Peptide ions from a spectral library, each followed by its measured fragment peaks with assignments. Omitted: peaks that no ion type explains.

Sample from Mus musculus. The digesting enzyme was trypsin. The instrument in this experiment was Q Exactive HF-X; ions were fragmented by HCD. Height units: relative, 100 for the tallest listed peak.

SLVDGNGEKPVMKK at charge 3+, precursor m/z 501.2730
(129.102 84) <y1-18>
(130.087 9) <y1-17>
(147.113 23) <y1>
(173.129 100) <a2>
(201.123 26) <b2>
(215.102 5) <int VD>
(275.209 6) <y2>
(315.167 5) <int GEK>
(328.170 3) <int PVM>
(406.247 3) <y3>
(456.264 3) <int KPVM>
(544.301 11) <y10^2>
(601.814 17) <y11^2>
(651.348 27) <y12^2>
(730.473 2) <y6>
(916.535 2) <y8>
(1087.604 2) <y10>
Match probability: 99%

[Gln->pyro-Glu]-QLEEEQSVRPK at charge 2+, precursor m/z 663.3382
(102.055 49) <Imm-E>
(129.102 100) <y1-18>
(147.113 31) <y1>
(197.129 36) <a2>
(225.123 35) <b2>
(241.082 32) <int EE-18>
(244.166 49) <y2>
(259.092 55) <int EE>
(326.172 10) <a3>
(343.207 7) <int SVR>
(354.166 41) <b3>
(370.124 11) <int EEE-18>
(388.134 8) <int EEE>
(400.267 45) <y3>
(413.232 10) <y7-18^2>
(477.752 13) <y8-18^2>
(483.209 22) <b4>
(486.758 14) <y8^2>
(499.335 20) <y4>
(542.275 7) <y9-18^2>
(551.281 11) <y9^2>
(586.367 65) <y5>
(654.333 22) <prec-18^2>
(654.827 21) <prec-17^2>
(714.426 52) <y6>
(825.460 5) <y7-18>
(843.469 34) <y7>
(954.491 5) <y8-18>
(955.491 6) <y8-17>
(972.509 16) <y8>
(1082.511 23) <b9>
Match probability: 99%